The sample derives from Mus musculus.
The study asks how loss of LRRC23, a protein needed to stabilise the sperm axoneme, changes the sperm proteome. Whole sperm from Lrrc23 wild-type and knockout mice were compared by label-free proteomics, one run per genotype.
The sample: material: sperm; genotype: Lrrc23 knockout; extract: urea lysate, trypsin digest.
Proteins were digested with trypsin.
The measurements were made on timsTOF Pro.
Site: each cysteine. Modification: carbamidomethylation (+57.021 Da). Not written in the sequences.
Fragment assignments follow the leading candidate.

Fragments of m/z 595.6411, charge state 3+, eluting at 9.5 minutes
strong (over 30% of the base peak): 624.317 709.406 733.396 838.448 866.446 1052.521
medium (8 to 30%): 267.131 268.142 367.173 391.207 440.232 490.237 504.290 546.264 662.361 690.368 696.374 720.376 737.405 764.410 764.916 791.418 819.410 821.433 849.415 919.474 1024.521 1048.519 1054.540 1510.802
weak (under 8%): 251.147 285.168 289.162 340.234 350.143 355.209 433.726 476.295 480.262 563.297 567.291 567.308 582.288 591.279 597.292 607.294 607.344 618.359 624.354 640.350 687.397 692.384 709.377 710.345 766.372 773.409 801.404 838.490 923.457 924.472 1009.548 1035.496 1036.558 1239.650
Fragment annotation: 733.396: y(7); 919.474: y(8); 1048.519: y(9); 285.168: b(2); 567.308: b(5); 624.317: b(6); 737.405: b(7); 866.446: b(8); 433.726: b(8)^2; 1052.521: b(9); 546.264: y(5)-NH3; 268.142: b(2)-NH3; 607.294: b(6)-NH3; 720.376: b(7)-NH3; 849.415: b(8)-NH3; 1035.496: b(9)-NH3; 838.448: a(8); 582.288: internal-PGQGLE
Candidates:
#1 QRPGQGLEWIGYINPG: 90%
Modified residues: none
Chemical formula: C81H121N23O23
Mass error: +0.5 ppm
Matched intensity: 51%
Cleavages seen: 6 of 15
Measured neutral mass: 1783.901 Da
Peptide ends: one end was not made by the enzyme
Residues whose order the peaks leave open: Q1-R2, P3-Q5, I10-G16